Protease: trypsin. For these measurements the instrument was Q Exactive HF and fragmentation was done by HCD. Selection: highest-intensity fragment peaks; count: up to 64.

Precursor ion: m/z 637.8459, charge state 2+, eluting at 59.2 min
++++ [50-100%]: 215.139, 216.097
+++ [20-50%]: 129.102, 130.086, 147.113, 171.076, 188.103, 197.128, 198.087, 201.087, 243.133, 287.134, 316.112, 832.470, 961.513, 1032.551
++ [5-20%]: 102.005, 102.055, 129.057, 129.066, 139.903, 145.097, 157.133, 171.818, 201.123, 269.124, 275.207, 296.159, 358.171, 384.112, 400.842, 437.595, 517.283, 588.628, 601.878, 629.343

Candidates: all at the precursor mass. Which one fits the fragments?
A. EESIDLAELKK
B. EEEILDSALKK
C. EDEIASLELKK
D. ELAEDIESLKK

Choice D, ELAEDIESLKK. The matched b and y ions number 2 for A, 2 for B, 2 for C and 6 for D.

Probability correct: 0.99
Labelled peaks:
  102.055 a1
  129.102 y1-H2O
  130.086 y1-NH3
  147.113 y1
  215.139 a2
  243.133 b2
  275.207 y2
  296.159 b3-H2O
  316.112 internal AED
  832.470 y7
  961.513 y8
  1032.551 y9